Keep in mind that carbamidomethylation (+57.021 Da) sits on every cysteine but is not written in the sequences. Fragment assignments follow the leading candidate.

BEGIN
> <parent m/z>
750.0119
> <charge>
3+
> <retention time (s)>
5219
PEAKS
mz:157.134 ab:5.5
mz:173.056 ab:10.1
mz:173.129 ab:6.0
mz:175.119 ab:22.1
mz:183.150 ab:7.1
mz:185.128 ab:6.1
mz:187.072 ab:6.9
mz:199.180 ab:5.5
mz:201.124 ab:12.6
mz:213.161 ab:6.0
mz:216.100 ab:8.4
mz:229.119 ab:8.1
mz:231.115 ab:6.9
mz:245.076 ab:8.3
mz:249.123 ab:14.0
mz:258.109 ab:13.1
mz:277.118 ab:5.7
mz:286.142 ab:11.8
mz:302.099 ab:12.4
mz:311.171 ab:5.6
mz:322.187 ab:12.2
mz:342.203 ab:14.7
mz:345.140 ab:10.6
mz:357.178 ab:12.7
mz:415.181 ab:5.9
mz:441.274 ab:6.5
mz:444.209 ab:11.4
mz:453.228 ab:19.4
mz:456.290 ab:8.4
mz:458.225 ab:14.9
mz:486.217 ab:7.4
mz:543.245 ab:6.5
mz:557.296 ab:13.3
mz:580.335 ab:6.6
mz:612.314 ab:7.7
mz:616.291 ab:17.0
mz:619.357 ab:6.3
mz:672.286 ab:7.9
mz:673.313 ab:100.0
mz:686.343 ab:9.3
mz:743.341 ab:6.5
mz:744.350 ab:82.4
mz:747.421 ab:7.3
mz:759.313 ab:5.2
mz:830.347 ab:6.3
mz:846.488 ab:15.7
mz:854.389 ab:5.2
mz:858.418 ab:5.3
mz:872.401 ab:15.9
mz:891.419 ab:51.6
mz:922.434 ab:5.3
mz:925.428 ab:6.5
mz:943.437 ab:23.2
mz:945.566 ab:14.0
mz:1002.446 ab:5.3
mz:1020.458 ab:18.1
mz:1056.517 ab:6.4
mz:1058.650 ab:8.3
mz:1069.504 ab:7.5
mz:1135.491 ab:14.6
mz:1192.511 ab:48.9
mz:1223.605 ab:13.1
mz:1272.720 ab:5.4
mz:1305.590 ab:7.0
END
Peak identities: {"157.134": "int AL-CO", "173.056": "int GD", "173.129": "a2+", "175.119": "y1+", "185.128": "int AL", "187.072": "int EG", "201.124": "b2+", "216.100": "int SQ", "229.119": "int EV", "245.076": "int DE", "249.123": "int EF-CO", "258.109": "int QE", "277.118": "int EF", "286.142": "int VEG", "302.099": "int GDE", "311.171": "b3-H2O+", "322.187": "y2+", "345.140": "int SQE", "357.178": "int QEV", "415.181": "int EVEG", "444.209": "int SQEV", "453.228": "y3+", "458.225": "b4+", "486.217": "int QEVE", "557.296": "b5+", "616.291": "y4+", "673.313": "y5+", "744.350": "y6+", "854.389": "b8-H2O+", "872.401": "b8+", "891.419": "y7+", "925.428": "b9-H2O+", "943.437": "b9+", "1002.446": "y8-H2O+", "1020.458": "y8+", "1056.517": "b10+", "1135.491": "y9+", "1192.511": "y10+", "1305.590": "y11+"}
Assignment: ISQEVEGEALGDEFAGYMFR
P(correct): 0.99
Formula: C99H146N24O34S
Mass error: -0.7 ppm
Intensity explained: 77%
Backbone bonds with an ion: 15 of 19
Protein match: 40S ribosomal protein S6 (Esi_0861_0003, D7G827)
Position in protein: 32-51
Protein's organism: Ectocarpus siliculosus
Measured neutral mass: 2247.014 Da
Likely co-fragmented peptide: LLDVLVVQYPALR (2+), giving b3+ 342.203, b4+ 441.274, y4+ 456.290, y5+ 619.357, y7+ 846.488

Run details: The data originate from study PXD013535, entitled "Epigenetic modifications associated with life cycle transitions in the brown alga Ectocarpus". The sample was sourced from Ectocarpus siliculosus. The sample: strain: Ec32; material: histones from isolated nuclei; extract: acid-extracted histones, SDS-PAGE gel band, protease digest. Enzymatic digestion was performed using trypsin. MS instrument: Q Exactive HF-X | fragmentation: HCD.